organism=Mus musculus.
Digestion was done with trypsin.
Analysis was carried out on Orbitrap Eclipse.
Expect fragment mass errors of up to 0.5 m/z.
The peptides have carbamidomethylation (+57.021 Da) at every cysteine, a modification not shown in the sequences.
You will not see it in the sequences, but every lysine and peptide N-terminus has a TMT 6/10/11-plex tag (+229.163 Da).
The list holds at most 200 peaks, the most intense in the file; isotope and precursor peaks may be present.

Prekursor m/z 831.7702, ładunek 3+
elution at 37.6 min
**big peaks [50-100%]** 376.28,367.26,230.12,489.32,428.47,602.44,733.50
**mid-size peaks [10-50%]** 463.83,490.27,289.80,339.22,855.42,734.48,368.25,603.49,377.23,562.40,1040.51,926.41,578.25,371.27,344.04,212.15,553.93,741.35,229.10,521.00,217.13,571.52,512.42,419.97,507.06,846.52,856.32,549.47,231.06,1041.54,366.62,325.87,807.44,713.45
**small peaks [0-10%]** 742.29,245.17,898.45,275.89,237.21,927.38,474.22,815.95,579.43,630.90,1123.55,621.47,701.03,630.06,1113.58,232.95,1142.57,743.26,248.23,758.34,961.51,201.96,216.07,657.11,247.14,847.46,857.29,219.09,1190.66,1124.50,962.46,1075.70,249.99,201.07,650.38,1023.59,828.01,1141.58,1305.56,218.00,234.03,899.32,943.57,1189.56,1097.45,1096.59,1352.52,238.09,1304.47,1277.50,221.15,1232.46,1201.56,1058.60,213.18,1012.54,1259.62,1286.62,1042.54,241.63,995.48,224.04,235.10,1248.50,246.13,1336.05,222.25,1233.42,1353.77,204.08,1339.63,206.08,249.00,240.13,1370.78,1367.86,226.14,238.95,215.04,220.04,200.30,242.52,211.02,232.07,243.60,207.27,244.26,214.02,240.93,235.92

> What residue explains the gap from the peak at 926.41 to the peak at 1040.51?
Gap 114.10: asparagine (N), residue mass 114.04.

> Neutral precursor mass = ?
2492.289 Da, where the mass equals 3 times (m/z − 1.00728).

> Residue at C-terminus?
K, lysine.

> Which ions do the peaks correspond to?
245.17 y_2++, 289.80 b_3++, 339.22 a_1, 367.26 b_1, 368.25 b_1 isotope, 371.27 b_4++, 376.28 y_1, 377.23 y_1 isotope, 428.47 b_5++, 463.83 b_6++, 489.32 y_2, 521.00 b_7++, 562.40 b_8-H2O++, 571.52 b_8++, 578.25 b_3, 579.43 b_3 isotope, 602.44 y_3, 603.49 y_3 isotope, 733.50 y_4, 734.48 y_4 isotope, 741.35 b_4, 742.29 b_4 isotope, 846.52 y_5, 847.46 y_5 isotope, 855.42 b_5, 856.32 b_5 isotope, 898.45 a_6, 926.41 b_6, 927.38 b_6 isotope, 943.57 y_6-H2O, 961.51 y_6, 1040.51 b_7, 1041.54 b_7 isotope, 1058.60 y_7-NH3, 1075.70 y_7, 1123.55 b_8-H2O, 1141.58 b_8, 1189.56 y_8, 1304.47 b_9

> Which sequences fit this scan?
HPNYNANTYNNDIMLIK (confident)

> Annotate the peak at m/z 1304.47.
The annotation at m/z 1304.47 is b_9, which stands for the first 9 residues (HPNYNANTY), charge 1+.

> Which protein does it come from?
trypsin (Prss3b, Q9CPN9), residues 97 to 113.

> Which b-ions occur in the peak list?
b1, b3, b4, b5, b6, b7, b8 and b9.

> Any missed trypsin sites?
None were missed.